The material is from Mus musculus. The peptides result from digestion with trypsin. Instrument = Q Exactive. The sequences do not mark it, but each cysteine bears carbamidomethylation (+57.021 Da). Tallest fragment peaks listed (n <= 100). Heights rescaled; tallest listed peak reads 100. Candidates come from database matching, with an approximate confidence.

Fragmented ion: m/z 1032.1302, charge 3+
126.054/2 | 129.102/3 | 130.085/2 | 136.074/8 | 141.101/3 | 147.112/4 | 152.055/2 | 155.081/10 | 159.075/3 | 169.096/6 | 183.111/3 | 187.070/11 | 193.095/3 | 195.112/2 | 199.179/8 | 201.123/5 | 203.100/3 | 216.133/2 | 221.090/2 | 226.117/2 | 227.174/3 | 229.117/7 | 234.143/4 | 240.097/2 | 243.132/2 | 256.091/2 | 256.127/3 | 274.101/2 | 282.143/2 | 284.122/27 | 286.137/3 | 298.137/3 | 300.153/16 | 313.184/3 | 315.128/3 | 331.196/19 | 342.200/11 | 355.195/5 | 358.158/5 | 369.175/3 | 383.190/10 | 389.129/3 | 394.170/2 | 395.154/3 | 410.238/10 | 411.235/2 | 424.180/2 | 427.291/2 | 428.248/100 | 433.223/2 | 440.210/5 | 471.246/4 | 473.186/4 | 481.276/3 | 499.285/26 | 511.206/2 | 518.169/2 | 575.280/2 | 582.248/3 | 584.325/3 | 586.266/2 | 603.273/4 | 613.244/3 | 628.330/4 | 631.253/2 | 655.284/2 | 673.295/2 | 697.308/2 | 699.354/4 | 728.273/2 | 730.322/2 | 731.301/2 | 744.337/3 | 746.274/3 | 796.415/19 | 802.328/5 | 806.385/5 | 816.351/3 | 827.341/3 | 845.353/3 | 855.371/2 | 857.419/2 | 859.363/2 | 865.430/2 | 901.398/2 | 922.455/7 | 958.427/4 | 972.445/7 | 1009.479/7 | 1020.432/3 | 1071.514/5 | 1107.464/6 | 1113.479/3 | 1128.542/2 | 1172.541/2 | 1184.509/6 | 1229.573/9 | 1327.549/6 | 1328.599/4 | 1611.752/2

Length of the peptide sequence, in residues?
Residue count: 30.

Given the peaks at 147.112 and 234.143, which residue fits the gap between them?
The residue matching the gap of 87.031 is serine (S), residue mass 87.032.

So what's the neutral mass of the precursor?
That works out to 3093.369 Da: (m/z − 1.00728) × 3.

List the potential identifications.
LIDLEDSADVGEQPGEVGYSGS(+79.97)PAEAPPSK
Confidence in the match: 0.99
Alternative assignments: none

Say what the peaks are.
129.10 y1-H2O, 130.09 y1-NH3, 136.07 immonium Y, 141.10 int PA-CO, 147.11 y1, 155.08 int PG, 159.08 int SA, 169.10 int PA, 187.07 int AD, 193.10 int GY-CO, 195.11 int PP, 199.18 a2, 201.12 int ID-CO, 216.13 y2-H2O, 221.09 int GY, 226.12 int QP, 227.17 b2, 229.12 int ID, 234.14 y2, 243.13 int LE, 256.09 int DSA-H2O, 274.10 int DSA, 282.14 int PPS, 284.12 int PGE, 286.14 int ADV, 298.14 int PAE, 313.18 y3-H2O, 315.13 int GEQ, 331.20 y3, 342.20 b3, 358.16 int DLE, 369.18 int PAEA, 383.19 int PGEV, 389.13 int DSAD, 410.24 y4-H2O, 428.25 y4, 433.22 y9-H3PO4++, 440.21 int PGEVG, 471.25 int IDLE, 473.19 int DLED, 481.28 y5-H2O, 499.29 y5, 584.33 b5, 603.27 int PGEVGY, 628.33 y6, 699.35 b6, 796.42 y8, 806.39 y17-H3PO4++, 855.37 y17++, 857.42 b8, 865.43 y9-H3PO4, 922.46 y10-H3PO4, 972.45 b9, 1020.43 y10, 1071.51 b10, 1107.46 y11, 1128.54 b11, 1172.54 y12-H3PO4, 1229.57 y13-H3PO4, 1327.55 y13, 1611.75 y17-H3PO4

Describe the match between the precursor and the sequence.
The calculated value is m/z 1032.1307, and the resulting error is -0.5 ppm.